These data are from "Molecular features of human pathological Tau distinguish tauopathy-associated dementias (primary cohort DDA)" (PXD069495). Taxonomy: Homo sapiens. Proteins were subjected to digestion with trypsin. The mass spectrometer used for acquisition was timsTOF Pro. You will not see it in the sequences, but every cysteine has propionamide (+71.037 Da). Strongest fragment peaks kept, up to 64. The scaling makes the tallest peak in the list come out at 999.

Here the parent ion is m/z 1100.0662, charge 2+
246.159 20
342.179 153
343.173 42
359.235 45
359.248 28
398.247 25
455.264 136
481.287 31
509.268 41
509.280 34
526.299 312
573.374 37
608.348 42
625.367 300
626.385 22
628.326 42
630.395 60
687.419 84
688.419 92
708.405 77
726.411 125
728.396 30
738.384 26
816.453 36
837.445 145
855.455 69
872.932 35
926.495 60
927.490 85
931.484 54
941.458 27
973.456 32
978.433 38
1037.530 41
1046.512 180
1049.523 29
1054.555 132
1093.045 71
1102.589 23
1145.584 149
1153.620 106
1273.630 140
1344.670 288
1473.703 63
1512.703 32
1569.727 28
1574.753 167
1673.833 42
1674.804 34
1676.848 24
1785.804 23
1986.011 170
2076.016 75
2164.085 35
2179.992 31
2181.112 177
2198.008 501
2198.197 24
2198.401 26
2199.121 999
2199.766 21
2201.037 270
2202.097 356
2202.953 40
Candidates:
#1 NVQLAVTEAQVDDEGGTLIAR, probability 99%
Molecular formula: C92H155N27O35
Explained intensity: 66%
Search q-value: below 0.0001
Taxon: Homo sapiens
Neutral mass: 2198.118 Da
Order not shown by the fragments: N1-V2, T17-L18, A20-R21
Ion assignments:
246.159	y2
342.179	b3
359.235	y3
455.264	b4
509.268	b5-17
526.299	b5
573.374	y5
608.348	b6-17
625.367	b6
628.326	y12-18^2+
630.395	y6
687.419	y7
708.405	b7-18
726.411	b7
816.453	y8
837.445	b8-18
855.455	b8
872.932	y17^2+
926.495	b9
931.484	y9
1037.530	b10-17
1046.512	y10
1054.555	b10
1145.584	y11
1153.620	b11
1273.630	y12
1344.670	y13
1473.703	y14
1512.703	b14
1569.727	b15
1574.753	y15
1673.833	y16
1986.011	y19
2199.121	prec